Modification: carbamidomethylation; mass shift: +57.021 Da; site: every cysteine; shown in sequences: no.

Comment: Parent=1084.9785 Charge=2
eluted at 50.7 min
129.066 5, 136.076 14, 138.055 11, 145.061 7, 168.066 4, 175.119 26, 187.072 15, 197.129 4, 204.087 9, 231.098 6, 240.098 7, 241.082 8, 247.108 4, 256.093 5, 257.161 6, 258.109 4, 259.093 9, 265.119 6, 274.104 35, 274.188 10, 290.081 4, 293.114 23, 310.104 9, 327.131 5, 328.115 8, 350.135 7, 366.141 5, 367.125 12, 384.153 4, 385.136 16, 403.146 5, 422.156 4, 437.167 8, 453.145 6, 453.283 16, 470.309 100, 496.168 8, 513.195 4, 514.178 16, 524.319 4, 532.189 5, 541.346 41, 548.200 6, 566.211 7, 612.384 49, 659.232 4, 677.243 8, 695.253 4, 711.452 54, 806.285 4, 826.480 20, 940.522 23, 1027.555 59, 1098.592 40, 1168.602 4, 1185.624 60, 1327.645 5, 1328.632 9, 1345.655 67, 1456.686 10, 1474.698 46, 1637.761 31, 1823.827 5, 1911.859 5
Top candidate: EQ(deam)SGEYECSASNDVAAPVVR
Match probability: 0.80
Labelled peaks:
136.076 immonium Y
145.061 internal SG
175.119 y1
187.072 internal GE
197.129 internal PV
231.098 a2
241.082 b2-H2O
256.093 internal Q(deam)SG-H2O
257.161 y2-NH3
259.093 b2
265.119 internal EY-CO
274.104 internal Q(deam)SG
274.188 y2
290.081 internal EC
293.114 internal EY
328.115 b3-H2O
350.135 internal GEY
385.136 b4-H2O
403.146 b4
422.156 internal EYE
437.167 internal SGEY
453.145 internal YEC
453.283 y4-NH3
470.309 y4
514.178 b5-H2O
524.319 y5-NH3
532.189 b5
541.346 y5
612.384 y6
677.243 b6-H2O
695.253 b6
711.452 y7
806.285 b7-H2O
826.480 y8
940.522 y9
1027.555 y10
1098.592 y11
1168.602 y12-NH3
1185.624 y12
1327.645 y13-H2O
1328.632 y13-NH3
1345.655 y13
1456.686 y14-H2O
1474.698 y14
1637.761 y15
1823.827 y17

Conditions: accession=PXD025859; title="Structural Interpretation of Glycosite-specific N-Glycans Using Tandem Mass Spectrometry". Conditions of this sample: organism: Mus musculus; material: brain; treatment: hexosaminidase. Protease for the digest: trypsin. The measurements used Orbitrap Fusion Lumos as the mass spectrometer and HCD for fragmentation.